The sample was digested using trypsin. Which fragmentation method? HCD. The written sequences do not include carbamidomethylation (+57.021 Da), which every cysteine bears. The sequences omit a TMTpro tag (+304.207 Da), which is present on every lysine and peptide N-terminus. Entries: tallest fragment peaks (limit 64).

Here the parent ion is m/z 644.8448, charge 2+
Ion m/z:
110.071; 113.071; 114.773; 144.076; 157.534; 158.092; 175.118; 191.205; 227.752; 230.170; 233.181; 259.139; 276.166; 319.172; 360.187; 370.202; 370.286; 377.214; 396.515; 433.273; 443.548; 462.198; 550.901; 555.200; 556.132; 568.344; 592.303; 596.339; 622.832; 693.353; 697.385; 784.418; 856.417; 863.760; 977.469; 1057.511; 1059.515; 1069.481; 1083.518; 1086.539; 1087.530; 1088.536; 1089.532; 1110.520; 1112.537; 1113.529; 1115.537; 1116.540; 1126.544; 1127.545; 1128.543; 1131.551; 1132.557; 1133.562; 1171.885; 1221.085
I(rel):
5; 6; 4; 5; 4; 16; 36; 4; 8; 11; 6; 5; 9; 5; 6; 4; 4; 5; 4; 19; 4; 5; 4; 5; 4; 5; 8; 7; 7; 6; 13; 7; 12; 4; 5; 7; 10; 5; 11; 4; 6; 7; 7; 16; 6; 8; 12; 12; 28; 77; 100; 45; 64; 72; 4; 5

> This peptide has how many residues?
It has 8 residues.

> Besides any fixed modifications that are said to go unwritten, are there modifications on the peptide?
Modifications to report: none.

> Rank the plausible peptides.
QYTSQTTR - confident

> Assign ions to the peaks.
y1 = 175.118; y2 = 276.166; y3 = 377.214; y5 = 592.303; y6 = 693.353; y7 = 856.417; b1 = 433.273; b2 = 596.339; b3 = 697.385; b4 = 784.418; y1-NH3 = 158.092; y2-NH3 = 259.139; y3-NH3 = 360.187; a2 = 568.344

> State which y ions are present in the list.
y1, y2, y3, y5, y6 and y7.

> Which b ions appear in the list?
b1, b2, b3 and b4.

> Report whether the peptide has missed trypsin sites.
No missed cleavages.

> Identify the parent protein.
Protein virilizer homolog (VIRMA, Q69YN4), residues 1217 to 1224.